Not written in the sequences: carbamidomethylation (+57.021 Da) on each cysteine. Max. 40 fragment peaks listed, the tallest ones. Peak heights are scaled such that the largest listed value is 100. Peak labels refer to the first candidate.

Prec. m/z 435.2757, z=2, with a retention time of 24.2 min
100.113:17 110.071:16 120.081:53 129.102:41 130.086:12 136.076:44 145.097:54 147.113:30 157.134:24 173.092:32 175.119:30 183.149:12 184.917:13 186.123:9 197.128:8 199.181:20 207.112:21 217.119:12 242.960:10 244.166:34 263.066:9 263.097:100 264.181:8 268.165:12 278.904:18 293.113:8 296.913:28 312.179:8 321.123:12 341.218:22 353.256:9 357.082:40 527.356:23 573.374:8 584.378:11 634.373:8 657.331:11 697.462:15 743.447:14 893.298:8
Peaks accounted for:
- y1, 147.113
- y2, 244.166
- y5, 584.378
- y6, 697.462
- b2, 173.092
- y1-H2O, 129.102
- y1-NH3, 130.086
- b3-H2O, 268.165
- a2, 145.097
- internal LIN, 341.218
What it could be:
- TALINLPK (good)
Modified residues: none; Chemical formula: C40H72N10O11; Mass error: -1.6 ppm; Explained intensity: 30%; Bond coverage: 4 of 7; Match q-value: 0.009; Protein: Uncharacterized protein (H312_03032, A0A059EXF8); Organism: Anncaliia algerae; Residues whose order the peaks leave open: T1-A2, I4-L6

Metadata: The analysed material came from Anncaliia algerae. Sample conditions: material: purified polar tubes from germinated spores; extract: 2.5% SDS extract. The enzyme used for digestion was trypsin. The instrument was Q Exactive HF, and the fragmentation method was HCD.